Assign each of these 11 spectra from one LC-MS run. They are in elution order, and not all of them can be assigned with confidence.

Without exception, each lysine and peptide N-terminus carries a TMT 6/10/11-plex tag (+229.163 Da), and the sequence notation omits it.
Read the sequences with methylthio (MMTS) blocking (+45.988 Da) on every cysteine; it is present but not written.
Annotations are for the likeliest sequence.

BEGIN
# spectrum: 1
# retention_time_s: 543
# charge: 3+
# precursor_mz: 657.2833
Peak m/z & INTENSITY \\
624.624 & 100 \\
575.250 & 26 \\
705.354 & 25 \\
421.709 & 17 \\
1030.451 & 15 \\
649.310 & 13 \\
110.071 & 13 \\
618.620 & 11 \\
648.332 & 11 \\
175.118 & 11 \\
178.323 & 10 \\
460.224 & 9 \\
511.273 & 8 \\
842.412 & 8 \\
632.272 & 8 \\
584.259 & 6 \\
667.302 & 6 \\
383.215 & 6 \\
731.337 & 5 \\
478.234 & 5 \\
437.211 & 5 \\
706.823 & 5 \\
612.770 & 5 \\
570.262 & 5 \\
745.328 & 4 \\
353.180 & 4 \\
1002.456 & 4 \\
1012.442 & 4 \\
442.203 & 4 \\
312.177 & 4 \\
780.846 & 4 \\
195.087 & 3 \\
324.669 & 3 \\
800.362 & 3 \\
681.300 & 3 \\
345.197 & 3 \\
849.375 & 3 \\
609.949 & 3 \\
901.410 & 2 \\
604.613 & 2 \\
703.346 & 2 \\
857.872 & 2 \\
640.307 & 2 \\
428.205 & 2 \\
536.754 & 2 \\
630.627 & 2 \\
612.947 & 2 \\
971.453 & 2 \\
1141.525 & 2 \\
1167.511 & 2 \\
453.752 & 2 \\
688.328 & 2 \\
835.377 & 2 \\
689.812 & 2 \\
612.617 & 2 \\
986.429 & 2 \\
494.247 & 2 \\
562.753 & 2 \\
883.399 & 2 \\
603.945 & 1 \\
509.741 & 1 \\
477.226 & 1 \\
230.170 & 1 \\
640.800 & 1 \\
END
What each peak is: 175.118 y(1) | 312.177 y(2) | 383.215 y(3) | 511.273 y(4) | 648.332 y(5) | 324.669 y(5) 2+ | 705.354 y(6) | 353.180 y(6) 2+ | 842.412 y(7) | 421.709 y(7) 2+ | 971.453 y(8) | 536.754 y(9) 2+ | 345.197 b(1) | 460.224 b(2) | 575.250 b(3) | 632.272 b(4) | 731.337 b(5) | 494.247 y(4)-NH3 | 688.328 y(6)-NH3 | 477.226 y(8)-H2O 2+ | 1141.525 y(10)-H3PO4 | 649.310 y(12)-H3PO4 2+ | 706.823 y(13)-H3PO4 2+ | 800.362 b(6)-H3PO4 | 901.410 b(7)-H3PO4 | 1030.451 b(8)-H3PO4 | 1167.511 b(9)-H3PO4 | 584.259 b(9)-H3PO4 2+ | 612.770 b(10)-H3PO4 2+ | 681.300 b(11)-H3PO4 2+ | 745.328 b(12)-H3PO4 2+ | 780.846 b(13)-H3PO4 2+ | 849.375 b(14)-H3PO4 2+ | 703.346 a(5) | 624.624 precursor-H3PO4 3+ | 195.087 int(HG) | 110.071 Imm-H | 230.170 tag ion
Peptide call: DDDGVS[+79.9663]TEHGHQAHR
How sure: 95%
Mods: phosphorylation on S6; Precursor mass error: +0.1 ppm; Intensity explained: 80%; Cleavages seen: 14 of 14; Species: Mus musculus

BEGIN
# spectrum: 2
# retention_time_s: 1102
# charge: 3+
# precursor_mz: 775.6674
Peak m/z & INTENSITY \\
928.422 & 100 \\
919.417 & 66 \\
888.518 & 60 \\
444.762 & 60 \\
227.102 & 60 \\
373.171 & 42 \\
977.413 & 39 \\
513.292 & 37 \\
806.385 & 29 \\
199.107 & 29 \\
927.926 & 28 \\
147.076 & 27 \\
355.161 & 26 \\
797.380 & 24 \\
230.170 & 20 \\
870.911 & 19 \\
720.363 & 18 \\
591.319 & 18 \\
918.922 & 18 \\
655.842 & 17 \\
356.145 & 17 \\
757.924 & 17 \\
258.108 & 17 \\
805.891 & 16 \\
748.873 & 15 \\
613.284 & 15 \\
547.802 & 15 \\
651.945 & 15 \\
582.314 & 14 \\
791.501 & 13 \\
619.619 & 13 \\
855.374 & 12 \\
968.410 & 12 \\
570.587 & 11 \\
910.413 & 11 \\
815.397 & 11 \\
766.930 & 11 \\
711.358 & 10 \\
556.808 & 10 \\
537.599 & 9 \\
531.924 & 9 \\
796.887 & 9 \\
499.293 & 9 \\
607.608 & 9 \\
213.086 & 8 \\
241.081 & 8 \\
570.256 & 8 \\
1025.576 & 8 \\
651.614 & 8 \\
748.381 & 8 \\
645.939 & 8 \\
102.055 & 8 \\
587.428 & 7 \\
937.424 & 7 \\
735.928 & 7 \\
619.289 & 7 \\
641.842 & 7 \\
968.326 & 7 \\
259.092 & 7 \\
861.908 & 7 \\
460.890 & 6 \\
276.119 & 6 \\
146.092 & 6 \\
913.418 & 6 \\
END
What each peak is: 147.076 y(1) | 276.119 y(2) | 373.171 y(3) | 587.428 b(1) | 888.518 b(4) | 444.762 b(4) 2+ | 1025.576 b(5) | 513.292 b(5) 2+ | 556.808 b(6) 2+ | 258.108 y(2)-H2O | 259.092 y(2)-NH3 | 355.161 y(3)-H2O | 356.145 y(3)-NH3 | 547.802 b(6)-H2O 2+ | 591.319 b(7)-H3PO4 2+ | 748.381 b(10)-H3PO4 2+ | 805.891 b(11)-H3PO4 2+ | 927.926 b(13)-H3PO4 2+ | 968.410 b(13)-NH3 2+ | 199.107 int(PE-CO) | 213.086 int(DP) | 227.102 int(PE) | 102.055 Imm-E | 230.170 tag ion
Peptide call: KEGDHSS[+79.9663]QEGDEDPEQ
How sure: 50%
Competing matches: KEGDHS[+79.9663]SQEGDEDPEQ (45%)
Species: Mus musculus

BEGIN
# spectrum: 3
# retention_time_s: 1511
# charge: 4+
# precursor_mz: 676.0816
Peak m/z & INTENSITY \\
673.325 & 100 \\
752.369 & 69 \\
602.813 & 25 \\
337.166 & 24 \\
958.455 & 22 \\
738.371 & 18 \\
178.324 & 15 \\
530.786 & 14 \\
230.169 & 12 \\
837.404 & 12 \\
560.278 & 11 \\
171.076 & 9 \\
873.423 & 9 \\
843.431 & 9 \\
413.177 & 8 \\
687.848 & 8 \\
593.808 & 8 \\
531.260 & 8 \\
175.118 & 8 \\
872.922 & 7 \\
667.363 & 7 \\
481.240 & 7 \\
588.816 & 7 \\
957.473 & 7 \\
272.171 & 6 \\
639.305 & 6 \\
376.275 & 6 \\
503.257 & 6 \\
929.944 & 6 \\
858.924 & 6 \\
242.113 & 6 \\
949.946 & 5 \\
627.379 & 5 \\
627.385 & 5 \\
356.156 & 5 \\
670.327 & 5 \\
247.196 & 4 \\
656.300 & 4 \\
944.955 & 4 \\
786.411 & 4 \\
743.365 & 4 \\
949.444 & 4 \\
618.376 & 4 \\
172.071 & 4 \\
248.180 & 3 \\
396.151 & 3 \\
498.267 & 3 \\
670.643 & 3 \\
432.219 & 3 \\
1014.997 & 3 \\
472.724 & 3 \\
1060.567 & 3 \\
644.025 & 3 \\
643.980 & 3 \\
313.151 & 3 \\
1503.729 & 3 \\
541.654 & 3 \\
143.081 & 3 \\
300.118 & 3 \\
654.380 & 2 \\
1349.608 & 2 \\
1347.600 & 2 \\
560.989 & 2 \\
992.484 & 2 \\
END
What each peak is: 175.118 y(1) | 432.219 y(4) | 503.257 y(5) | 560.278 y(6) | 673.325 y(7) | 337.166 y(7) 2+ | 786.411 y(8) | 843.431 y(9) | 957.473 y(10) | 531.260 b(3) | 1060.567 b(6) | 530.786 b(6) 2+ | 602.813 b(8) 2+ | 687.848 b(10) 2+ | 1503.729 b(11) | 752.369 b(11) 2+ | 837.404 b(13) 2+ | 872.922 b(14) 2+ | 929.944 b(15) 2+ | 958.455 b(16) 2+ | 1014.997 b(17) 2+ | 656.300 y(7)-NH3 | 593.808 b(8)-H2O 2+ | 743.365 b(11)-H2O 2+ | 949.444 b(16)-H2O 2+ | 949.946 b(16)-NH3 2+ | 143.081 int(AA) | 171.076 int(P[+15.9949]G) | 172.071 int(NG) | 242.113 int(P[+15.9949]GA) | 300.118 int(P[+15.9949]GE) | 313.151 int(P[+15.9949]GAA) | 356.156 int(P[+15.9949]GAN) | 413.177 int(P[+15.9949]GANG) | 230.169 tag ion | 873.423 b(14) 2+ 13C
Peptide call: GEDGKDGSP[+15.9949]GEP[+15.9949]GANGLP[+15.9949]GAAGER
How sure: 75%
Competing matches: something else (25%)

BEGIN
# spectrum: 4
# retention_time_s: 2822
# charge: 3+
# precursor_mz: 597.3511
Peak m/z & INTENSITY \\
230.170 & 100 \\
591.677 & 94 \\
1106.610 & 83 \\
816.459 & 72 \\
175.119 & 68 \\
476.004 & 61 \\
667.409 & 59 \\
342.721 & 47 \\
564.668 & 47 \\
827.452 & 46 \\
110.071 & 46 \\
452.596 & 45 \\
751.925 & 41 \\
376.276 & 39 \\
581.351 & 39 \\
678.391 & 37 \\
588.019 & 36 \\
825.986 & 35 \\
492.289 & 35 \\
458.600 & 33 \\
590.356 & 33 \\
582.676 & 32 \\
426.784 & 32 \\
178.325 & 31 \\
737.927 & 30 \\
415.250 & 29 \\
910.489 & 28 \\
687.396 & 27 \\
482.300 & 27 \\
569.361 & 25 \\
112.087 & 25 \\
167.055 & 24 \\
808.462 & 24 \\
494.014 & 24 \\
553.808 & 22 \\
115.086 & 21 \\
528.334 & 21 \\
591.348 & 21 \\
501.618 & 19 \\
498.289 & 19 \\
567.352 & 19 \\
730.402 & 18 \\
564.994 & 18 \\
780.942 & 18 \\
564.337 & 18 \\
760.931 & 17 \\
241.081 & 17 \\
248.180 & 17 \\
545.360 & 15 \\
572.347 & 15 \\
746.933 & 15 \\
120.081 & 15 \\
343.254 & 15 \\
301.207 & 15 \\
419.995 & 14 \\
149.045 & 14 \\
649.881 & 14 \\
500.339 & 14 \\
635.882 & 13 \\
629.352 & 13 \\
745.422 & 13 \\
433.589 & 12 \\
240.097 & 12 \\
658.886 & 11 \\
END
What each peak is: 175.119 y(1) | 492.289 y(4) | 629.352 y(5) | 730.402 y(6) | 827.452 y(7) | 910.489 y(8) | 1106.610 y(10) | 553.808 y(10) 2+ | 745.422 y(13) 2+ | 301.207 b(1) | 415.250 b(2) | 528.334 b(3) | 342.721 b(4) 2+ | 482.300 b(7) 2+ | 581.351 b(9) 2+ | 649.881 b(10) 2+ | 678.391 b(11) 2+ | 751.925 b(12) 2+ | 808.462 b(13) 2+ | 667.409 b(4)-NH3 | 572.347 b(9)-H2O 2+ | 500.339 a(3) | 591.348 precursor-H2O 3+ | 591.677 precursor-NH3 3+ | 110.071 Imm-H | 112.087 Imm-R-NH3 | 120.081 Imm-F | 230.170 tag ion
Peptide call: ANLRPVT[-18.0106]PTHGFLR
How sure: 90%
Mods: dehydration on T7; Precursor mass error: +0.0 ppm; Intensity explained: 52%; Cleavages seen: 12 of 13; Species: Mus musculus

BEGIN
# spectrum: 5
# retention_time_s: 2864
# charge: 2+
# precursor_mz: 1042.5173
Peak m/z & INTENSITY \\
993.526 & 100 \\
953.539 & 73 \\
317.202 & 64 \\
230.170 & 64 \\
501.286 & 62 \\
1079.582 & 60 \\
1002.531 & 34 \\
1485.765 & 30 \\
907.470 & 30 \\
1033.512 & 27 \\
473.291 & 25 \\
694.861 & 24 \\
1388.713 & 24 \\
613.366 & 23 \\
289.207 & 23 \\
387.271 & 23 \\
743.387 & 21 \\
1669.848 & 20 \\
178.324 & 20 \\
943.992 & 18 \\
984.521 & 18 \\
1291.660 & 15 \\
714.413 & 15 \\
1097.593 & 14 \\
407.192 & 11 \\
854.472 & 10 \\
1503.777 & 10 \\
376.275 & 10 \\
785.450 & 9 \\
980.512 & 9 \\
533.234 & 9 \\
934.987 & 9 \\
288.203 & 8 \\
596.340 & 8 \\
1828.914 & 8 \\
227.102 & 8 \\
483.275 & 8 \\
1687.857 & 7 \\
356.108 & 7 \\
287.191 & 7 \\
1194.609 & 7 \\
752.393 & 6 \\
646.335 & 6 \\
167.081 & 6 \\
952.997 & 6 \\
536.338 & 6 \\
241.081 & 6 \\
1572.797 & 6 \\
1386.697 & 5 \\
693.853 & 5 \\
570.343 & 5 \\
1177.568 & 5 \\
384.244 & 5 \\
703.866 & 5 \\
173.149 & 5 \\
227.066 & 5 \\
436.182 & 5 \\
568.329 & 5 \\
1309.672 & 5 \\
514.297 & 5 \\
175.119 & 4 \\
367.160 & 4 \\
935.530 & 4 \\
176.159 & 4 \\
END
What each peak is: 387.271 y(3) | 613.366 y(5) | 714.413 y(6) | 785.450 y(7) | 953.539 y(9) | 1177.568 y(11) | 317.202 b(1) | 501.286 b(3) | 907.470 b(7) | 596.340 y(5)-NH3 | 935.530 y(9)-H2O | 1079.582 y(11)-H3PO4 | 1194.609 y(12)-H3PO4 | 1291.660 y(13)-H3PO4 | 646.335 y(13)-H3PO4 2+ | 1388.713 y(14)-H3PO4 | 694.861 y(14)-H3PO4 2+ | 1485.765 y(15)-H3PO4 | 743.387 y(15)-H3PO4 2+ | 1572.797 y(16)-H3PO4 | 1669.848 y(17)-H3PO4 | 483.275 b(3)-H2O | 934.987 b(17)-H3PO4 2+ | 289.207 a(1) | 473.291 a(3) | 993.526 precursor-H3PO4 2+ | 1033.512 precursor-H2O 2+ | 227.102 int(PE) | 367.160 int(PPDG) | 407.192 int(PPPD) | 230.170 tag ion
Peptide call: SPSPPPDGS[+79.9663]PAATPEIRV
How sure: 99%
Mods: phosphorylation on S9; Precursor mass error: +0.5 ppm; Intensity explained: 74%; Cleavages seen: 8 of 17; Species: Mus musculus

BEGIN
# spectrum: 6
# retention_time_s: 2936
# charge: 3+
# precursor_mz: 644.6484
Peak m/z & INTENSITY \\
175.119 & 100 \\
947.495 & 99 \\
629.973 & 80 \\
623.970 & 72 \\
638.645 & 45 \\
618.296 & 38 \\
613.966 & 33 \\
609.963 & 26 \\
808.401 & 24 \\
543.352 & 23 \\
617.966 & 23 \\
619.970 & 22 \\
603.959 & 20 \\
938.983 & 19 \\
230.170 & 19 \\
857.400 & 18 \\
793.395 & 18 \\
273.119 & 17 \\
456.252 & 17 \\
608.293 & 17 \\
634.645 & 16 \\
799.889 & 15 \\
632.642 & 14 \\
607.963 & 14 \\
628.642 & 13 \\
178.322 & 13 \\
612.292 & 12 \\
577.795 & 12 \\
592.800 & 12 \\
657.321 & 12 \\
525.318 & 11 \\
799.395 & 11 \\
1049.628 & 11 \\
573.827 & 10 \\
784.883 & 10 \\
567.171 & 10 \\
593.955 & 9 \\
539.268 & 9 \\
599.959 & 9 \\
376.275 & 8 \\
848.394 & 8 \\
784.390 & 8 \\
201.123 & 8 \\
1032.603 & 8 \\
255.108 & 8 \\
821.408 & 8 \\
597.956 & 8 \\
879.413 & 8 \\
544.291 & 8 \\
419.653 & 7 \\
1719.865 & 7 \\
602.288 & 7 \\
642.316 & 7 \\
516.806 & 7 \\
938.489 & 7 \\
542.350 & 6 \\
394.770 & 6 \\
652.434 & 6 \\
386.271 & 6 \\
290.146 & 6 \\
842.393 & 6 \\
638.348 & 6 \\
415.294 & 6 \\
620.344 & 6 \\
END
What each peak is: 175.119 y(1) | 290.146 y(2) | 386.271 b(1) | 1032.603 b(7) | 516.806 b(7) 2+ | 573.827 b(8) 2+ | 657.321 b(9) 2+ | 879.413 b(13) 2+ | 273.119 y(2)-NH3 | 652.434 b(4)-NH3 | 638.645 precursor-H2O 3+ | 230.170 tag ion
Peptide call: RIGIFSENEEVTDR with a calcium ion in place of two protons (+37.947 Da); the site is not settled
How sure: 40%
Competing matches: something else (60%)

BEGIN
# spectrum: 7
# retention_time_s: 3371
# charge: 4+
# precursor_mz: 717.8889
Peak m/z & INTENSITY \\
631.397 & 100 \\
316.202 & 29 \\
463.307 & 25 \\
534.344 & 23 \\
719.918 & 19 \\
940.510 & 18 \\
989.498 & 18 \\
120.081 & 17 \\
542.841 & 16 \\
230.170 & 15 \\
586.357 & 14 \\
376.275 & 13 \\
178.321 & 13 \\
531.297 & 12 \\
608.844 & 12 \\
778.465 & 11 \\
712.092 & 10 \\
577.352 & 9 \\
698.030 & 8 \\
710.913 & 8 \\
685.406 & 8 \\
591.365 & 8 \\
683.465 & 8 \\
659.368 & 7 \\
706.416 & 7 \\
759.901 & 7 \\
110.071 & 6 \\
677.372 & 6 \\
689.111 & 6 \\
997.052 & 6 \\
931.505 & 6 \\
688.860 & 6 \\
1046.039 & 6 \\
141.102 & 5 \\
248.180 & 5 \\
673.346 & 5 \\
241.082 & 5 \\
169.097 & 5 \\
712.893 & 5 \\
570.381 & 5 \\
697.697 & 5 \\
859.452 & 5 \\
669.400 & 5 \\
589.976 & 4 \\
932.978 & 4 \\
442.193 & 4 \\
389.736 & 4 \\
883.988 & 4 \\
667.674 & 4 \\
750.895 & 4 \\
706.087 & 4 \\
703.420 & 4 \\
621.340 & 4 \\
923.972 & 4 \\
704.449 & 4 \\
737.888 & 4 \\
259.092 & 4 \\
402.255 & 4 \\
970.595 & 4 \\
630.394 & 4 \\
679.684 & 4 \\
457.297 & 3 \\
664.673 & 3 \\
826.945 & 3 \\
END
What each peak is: 376.275 y(1) | 463.307 y(2) | 534.344 y(3) | 631.397 y(4) | 316.202 y(4) 2+ | 778.465 y(5) | 389.736 y(5) 2+ | 402.255 b(2) | 531.297 b(3) | 542.841 b(6) 2+ | 586.357 b(7) 2+ | 685.406 b(9) 2+ | 989.498 b(14) 2+ | 1046.039 b(15) 2+ | 577.352 b(7)-H2O 2+ | 719.918 b(10)-H3PO4 2+ | 759.901 b(10)-H2O 2+ | 940.510 b(14)-H3PO4 2+ | 997.052 b(15)-H3PO4 2+ | 141.102 int(PA-CO) | 169.097 int(PA) | 442.193 int(PTQN[+0.9840]) | 120.081 Imm-F | 230.170 tag ion
Peptide call: TAEPVKSPTS[+79.9663]PTQN[+0.9840]LFPASK
How sure: 80%
Competing matches: TAEPVKSPTS[+79.9663]PTQ[+0.9840]NLFPASK (10%)
Species: Mus musculus

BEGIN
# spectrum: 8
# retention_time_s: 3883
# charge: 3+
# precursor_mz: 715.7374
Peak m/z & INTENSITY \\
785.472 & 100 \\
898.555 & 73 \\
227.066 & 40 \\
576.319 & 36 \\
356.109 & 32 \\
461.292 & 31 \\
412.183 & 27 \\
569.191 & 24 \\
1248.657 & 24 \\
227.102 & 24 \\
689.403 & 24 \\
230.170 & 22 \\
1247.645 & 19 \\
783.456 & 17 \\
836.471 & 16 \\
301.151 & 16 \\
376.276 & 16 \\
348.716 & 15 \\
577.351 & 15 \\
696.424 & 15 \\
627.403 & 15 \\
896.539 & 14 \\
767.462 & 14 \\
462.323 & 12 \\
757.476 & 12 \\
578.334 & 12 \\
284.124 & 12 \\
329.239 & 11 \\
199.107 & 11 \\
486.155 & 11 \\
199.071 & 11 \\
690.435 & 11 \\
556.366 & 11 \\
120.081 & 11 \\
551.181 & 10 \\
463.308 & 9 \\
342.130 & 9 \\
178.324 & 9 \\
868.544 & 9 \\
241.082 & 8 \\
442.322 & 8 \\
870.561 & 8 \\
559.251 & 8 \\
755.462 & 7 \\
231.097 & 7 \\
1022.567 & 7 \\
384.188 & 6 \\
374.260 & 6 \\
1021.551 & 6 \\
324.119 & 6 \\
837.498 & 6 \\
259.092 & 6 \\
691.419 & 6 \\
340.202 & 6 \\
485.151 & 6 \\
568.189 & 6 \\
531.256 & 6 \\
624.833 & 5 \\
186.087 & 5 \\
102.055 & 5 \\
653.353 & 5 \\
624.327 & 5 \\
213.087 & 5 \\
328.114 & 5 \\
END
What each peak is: no assignments
Peptide call: no reliable match

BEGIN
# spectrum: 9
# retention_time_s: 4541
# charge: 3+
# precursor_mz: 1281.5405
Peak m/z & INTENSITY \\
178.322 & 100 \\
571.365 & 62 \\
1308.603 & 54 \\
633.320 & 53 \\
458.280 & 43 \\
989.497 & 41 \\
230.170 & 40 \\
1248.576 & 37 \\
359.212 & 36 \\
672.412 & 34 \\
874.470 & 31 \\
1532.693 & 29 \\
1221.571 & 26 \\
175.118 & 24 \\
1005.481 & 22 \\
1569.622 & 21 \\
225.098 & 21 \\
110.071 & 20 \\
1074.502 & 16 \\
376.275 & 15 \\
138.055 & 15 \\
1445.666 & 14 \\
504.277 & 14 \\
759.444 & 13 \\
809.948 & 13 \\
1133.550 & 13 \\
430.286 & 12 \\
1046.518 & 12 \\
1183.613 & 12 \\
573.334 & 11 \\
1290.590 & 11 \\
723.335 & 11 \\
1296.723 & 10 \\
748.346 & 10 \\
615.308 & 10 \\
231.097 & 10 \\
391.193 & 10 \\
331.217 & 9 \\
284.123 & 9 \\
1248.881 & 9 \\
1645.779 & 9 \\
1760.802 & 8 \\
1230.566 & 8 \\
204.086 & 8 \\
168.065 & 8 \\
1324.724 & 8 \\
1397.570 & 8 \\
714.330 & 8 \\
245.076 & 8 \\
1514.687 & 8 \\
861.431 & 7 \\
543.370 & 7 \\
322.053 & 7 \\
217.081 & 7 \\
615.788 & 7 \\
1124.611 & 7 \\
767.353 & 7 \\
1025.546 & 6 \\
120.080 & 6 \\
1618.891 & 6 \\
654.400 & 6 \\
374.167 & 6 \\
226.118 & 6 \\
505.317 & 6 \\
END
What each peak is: 175.118 y(1) | 391.193 y(3) | 504.277 y(4) | 633.320 y(5) | 748.346 y(6) | 861.431 y(7) | 1005.481 y(9) | 359.212 b(1) | 458.280 b(2) | 571.365 b(3) | 672.412 b(4) | 759.444 b(5) | 874.470 b(6) | 989.497 b(7) | 1046.518 b(8) | 1133.550 b(9) | 1248.576 b(10) | 1397.570 b(11) | 1569.622 b(13) | 374.167 y(3)-NH3 | 615.308 y(5)-H2O | 1074.502 y(10)-H3PO4 | 1221.571 y(11)-H3PO4 | 1308.603 y(12)-H3PO4 | 1445.666 y(13)-H3PO4 | 723.335 y(13)-H3PO4 2+ | 1532.693 y(14)-H3PO4 | 1645.779 y(15)-H3PO4 | 1760.802 y(16)-H3PO4 | 654.400 b(4)-H2O | 1230.566 b(10)-H2O | 331.217 a(1) | 430.286 a(2) | 543.370 a(3) | 217.081 int(SE) | 225.098 int(SH) | 231.097 int(TE) | 245.076 int(DE) | 322.053 int(DCG) | 110.071 Imm-H | 120.080 Imm-F | 230.170 tag ion
Peptide call: EVITSDDGSDCGDATELDISHSFS[+79.9663]GSLDELSER via the M+1 peak
How sure: 95%
Mods: phosphorylation on S24; Intensity explained: 74%; Cleavages seen: 19 of 32

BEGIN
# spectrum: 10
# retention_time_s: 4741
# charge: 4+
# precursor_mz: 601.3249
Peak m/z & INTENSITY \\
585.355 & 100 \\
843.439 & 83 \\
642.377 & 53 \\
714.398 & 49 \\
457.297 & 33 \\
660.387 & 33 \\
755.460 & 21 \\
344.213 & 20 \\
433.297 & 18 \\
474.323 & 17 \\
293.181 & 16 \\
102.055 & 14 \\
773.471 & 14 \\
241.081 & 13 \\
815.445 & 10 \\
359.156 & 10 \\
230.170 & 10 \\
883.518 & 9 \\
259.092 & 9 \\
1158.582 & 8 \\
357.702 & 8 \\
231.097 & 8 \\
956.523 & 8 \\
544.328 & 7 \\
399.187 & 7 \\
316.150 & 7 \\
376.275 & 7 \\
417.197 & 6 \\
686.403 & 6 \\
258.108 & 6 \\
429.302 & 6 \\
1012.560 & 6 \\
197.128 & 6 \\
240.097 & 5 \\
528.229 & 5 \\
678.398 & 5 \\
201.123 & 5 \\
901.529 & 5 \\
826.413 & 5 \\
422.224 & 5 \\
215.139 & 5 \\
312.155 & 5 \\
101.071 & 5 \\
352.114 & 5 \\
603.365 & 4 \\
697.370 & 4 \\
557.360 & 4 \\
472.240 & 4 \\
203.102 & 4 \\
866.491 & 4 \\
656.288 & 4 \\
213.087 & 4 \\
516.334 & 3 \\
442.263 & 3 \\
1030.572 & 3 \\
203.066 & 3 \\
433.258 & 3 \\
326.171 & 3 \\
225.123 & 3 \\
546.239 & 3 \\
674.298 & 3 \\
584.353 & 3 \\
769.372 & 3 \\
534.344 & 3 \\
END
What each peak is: no assignments
Peptide call: no confident match

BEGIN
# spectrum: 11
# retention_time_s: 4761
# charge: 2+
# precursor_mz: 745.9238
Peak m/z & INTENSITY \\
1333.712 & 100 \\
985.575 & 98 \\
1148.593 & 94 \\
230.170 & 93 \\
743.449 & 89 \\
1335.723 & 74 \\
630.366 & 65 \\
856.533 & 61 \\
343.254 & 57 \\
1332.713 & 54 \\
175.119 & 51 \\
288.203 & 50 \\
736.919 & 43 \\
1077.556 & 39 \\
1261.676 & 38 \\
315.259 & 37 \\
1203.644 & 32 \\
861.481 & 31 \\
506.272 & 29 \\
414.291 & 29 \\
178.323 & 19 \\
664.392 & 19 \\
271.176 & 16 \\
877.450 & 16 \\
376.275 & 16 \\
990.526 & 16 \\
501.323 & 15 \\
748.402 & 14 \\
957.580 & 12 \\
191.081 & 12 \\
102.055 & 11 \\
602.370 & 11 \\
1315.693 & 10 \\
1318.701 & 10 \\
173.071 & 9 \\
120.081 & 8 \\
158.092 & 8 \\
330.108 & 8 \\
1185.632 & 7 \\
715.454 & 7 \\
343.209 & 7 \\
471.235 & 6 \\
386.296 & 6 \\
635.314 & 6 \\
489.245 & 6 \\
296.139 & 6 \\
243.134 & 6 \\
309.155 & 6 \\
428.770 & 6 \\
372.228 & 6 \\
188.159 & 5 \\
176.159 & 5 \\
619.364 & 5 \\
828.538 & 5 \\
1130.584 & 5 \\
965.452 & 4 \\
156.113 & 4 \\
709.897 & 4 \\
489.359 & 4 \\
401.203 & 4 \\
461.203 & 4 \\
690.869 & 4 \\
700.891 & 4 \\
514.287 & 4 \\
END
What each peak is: 175.119 y(1) | 288.203 y(2) | 506.272 y(3) | 635.314 y(4) | 748.402 y(5) | 861.481 y(6) | 990.526 y(7) | 1077.556 y(8) | 1148.593 y(9) | 343.254 b(1) | 414.291 b(2) | 501.323 b(3) | 630.366 b(4) | 743.449 b(5) | 856.533 b(6) | 985.575 b(7) | 1203.644 b(8) | 158.092 y(1)-NH3 | 271.176 y(2)-NH3 | 489.245 y(3)-NH3 | 1130.584 y(9)-H2O | 1185.632 b(8)-H2O | 315.259 a(1) | 386.296 a(2) | 602.370 a(4) | 715.454 a(5) | 828.538 a(6) | 957.580 a(7) | 736.919 precursor-H2O 2+ | 243.134 int(EL) | 401.203 int(ASEL) | 461.203 int(LEW[+31.9898]) | 102.055 Imm-E | 230.170 tag ion
Peptide call: LASELLEW[+31.9898]IR
How sure: 90%
Mods: dioxidation on W8; Precursor mass error: -0.9 ppm; Intensity explained: 69%; Cleavages seen: 9 of 9

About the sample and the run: This sample is of Mus musculus origin. The sample: strain: C57BL/6J; material: quadriceps muscle; extract: TiO2 phosphopeptide enrichment (acetyl-lysine flow-through); sex: female; mixed groups: young, aged, aged + Corylin, pooled reference. Protein cleavage by trypsin. Measured on Orbitrap Fusion Lumos.